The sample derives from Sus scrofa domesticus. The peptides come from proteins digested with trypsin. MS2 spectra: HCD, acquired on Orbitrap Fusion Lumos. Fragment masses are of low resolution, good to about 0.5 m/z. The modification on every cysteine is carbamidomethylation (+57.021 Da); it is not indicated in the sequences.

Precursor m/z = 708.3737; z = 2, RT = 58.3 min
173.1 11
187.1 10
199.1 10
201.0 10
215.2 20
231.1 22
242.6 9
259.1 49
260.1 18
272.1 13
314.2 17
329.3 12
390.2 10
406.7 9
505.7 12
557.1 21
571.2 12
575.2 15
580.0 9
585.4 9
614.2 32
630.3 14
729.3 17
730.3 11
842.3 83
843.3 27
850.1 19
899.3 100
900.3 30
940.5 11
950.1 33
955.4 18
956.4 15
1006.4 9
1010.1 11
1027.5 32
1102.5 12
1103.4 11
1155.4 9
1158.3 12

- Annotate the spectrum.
  557.1: y5 | 614.2: y6 | 729.3: y7 | 842.3: y8 | 955.4: y9 | 1102.5: y10 | 215.2: b2 | 314.2: b3 | 187.1: a2 | 730.3: y7 iso1 | 843.3: y8 iso1

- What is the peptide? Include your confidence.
  DVVFLIDGSEGVR[+10.0083], probability 99%

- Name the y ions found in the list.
  y5, y6, y7, y8, y9 and y10.

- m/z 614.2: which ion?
  Identity of m/z 614.2: y6 - the last 6 residues (GSEGVR), charge 1+.

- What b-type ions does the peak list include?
  b2 and b3.